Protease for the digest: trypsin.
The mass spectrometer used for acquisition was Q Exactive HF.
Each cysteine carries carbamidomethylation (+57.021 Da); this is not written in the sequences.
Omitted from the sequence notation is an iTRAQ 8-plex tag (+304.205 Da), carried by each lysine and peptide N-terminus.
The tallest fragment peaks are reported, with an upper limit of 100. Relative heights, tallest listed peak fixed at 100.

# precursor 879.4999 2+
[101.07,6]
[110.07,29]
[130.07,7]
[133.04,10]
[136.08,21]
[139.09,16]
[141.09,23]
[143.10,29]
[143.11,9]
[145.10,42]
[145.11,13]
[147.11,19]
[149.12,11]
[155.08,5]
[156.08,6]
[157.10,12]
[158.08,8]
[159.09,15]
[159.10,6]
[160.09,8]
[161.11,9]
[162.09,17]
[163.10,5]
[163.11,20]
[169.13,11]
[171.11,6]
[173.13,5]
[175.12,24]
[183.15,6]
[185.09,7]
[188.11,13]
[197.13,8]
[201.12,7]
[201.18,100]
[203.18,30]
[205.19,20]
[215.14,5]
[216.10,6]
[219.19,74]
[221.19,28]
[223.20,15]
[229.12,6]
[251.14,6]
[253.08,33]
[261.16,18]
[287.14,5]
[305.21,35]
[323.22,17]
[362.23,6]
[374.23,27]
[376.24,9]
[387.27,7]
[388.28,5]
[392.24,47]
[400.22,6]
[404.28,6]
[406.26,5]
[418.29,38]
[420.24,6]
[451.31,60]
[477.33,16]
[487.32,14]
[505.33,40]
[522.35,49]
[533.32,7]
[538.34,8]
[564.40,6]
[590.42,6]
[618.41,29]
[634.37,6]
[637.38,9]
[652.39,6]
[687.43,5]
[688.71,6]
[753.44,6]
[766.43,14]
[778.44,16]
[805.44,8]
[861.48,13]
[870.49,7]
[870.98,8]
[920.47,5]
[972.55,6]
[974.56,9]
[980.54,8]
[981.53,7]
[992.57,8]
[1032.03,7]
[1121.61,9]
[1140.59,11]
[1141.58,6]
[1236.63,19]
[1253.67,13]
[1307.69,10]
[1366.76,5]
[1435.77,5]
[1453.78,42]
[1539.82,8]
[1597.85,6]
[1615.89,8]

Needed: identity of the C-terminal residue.
K, that is, lysine.

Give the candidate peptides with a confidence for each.
1. SILCTIEDAK | very strong, 99%

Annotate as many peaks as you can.
mz,ion
451.31,y1
522.35,y2
637.38,y3
766.43,y4
980.54,y6
1140.59,y7
1253.67,y8
1366.76,y9
392.24,b1
505.33,b2
618.41,b3
778.44,b4
992.57,b6
1121.61,b7
1236.63,b8
1307.69,b9
487.32,b2-H2O
861.48,b5-H2O
974.56,b6-H2O
477.33,a2
590.42,a3
870.49,prec-H2O++
870.98,prec-NH3++
133.04,imm(C(cam))

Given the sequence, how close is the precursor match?
Calc. m/z 879.5000, error -0.1 ppm.